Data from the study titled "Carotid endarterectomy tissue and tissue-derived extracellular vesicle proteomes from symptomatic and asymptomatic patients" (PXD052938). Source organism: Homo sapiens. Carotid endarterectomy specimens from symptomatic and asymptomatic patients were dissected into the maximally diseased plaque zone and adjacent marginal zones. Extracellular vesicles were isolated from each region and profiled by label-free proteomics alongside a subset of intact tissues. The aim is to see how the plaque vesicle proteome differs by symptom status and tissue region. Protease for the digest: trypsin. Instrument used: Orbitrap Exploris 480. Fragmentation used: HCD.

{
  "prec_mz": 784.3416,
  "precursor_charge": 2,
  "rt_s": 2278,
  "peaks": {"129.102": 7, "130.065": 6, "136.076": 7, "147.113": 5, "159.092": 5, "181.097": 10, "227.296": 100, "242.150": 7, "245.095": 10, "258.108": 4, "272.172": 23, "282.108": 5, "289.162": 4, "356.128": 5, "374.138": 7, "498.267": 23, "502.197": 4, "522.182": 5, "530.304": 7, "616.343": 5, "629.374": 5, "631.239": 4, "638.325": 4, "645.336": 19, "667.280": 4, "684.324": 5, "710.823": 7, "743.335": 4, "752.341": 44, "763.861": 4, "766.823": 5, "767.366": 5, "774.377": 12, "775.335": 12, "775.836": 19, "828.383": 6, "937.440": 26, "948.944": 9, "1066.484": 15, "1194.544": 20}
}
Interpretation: M[+15.9949]PEQEYEFPEPR [99%]
Modified residues: oxidation on M1 | Formula: C69H98N16O24S | Calculated mass: 1566.6661 Da | Bond coverage: 9 of 11 | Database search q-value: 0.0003 | Protein: Anthrax toxin receptor 1 (ANTXR1, Q9H6X2) | Protein positions: 420-431 | Measured neutral mass: 1566.669 Da | Order not fixed by the main ion series: P9-E10, P11-R12
Peak assignments: 272.17 is y2, 498.27 is y4, 645.34 is y5, 774.38 is y6, 937.44 is y7, 1066.48 is y8, 1194.54 is y9, 710.82 is y11^2+, 245.10 is b2, 374.14 is b3, 502.20 is b4, 631.24 is b5, 181.10 is b2-CH4SO, 356.13 is b3-H2O, 752.34 is precursor-CH4SO^2+, 775.34 is precursor-H2O^2+, 258.11 is int(EQ), 136.08 is imm(Y), 775.84 is precursor-H2O^2+ 13C